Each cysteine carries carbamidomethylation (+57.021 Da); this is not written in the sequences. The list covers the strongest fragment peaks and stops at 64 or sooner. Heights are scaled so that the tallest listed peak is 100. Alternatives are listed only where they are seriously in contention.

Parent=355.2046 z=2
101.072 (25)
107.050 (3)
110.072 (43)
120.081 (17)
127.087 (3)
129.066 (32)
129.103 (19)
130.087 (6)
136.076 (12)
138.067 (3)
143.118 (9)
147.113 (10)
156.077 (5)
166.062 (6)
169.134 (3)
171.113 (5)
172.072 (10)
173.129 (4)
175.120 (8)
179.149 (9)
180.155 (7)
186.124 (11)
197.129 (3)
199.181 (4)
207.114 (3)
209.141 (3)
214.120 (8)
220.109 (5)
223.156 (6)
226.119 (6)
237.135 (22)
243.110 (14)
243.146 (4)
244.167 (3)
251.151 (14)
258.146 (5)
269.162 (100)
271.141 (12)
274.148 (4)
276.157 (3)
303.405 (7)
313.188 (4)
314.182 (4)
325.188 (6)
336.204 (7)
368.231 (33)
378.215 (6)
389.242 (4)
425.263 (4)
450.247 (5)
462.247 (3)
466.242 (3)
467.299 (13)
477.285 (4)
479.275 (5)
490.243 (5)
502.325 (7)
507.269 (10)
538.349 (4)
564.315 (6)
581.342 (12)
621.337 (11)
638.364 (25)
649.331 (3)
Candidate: AGNVVHL (98%)
PTMs: none | Error: +3.9 ppm | Explained intensity: 62% | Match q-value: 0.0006 | Source protein: Pyruvate carboxylase (Pcb, Q0E9E2) | Protein positions: 256-262 | Taxon: Drosophila melanogaster | Observed mass: 708.395 Da | Specificity: one end was not made by the enzyme | Residues the ladder does not order: H6-L7
Peak assignments:
y2 269.16
imm H 110.07
y3 368.23
b2 129.07
y6 638.36
a2 101.07
internal VH 237.14
y2-H2O 251.15
b3 243.11
y4 467.30
internal GNV 271.14
y5 581.34
y6-NH3 621.34
internal NV-CO 186.12
internal GN 172.07
internal NV 214.12
internal VVH 336.20
y5-NH3 564.32
internal NVVH 450.25
internal NVV 313.19
internal VH-CO 209.14

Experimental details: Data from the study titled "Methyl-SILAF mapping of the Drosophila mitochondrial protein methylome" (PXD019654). This sample is of Drosophila melanogaster origin. Digestion was done with trypsin. Ion dissociation was performed by HCD.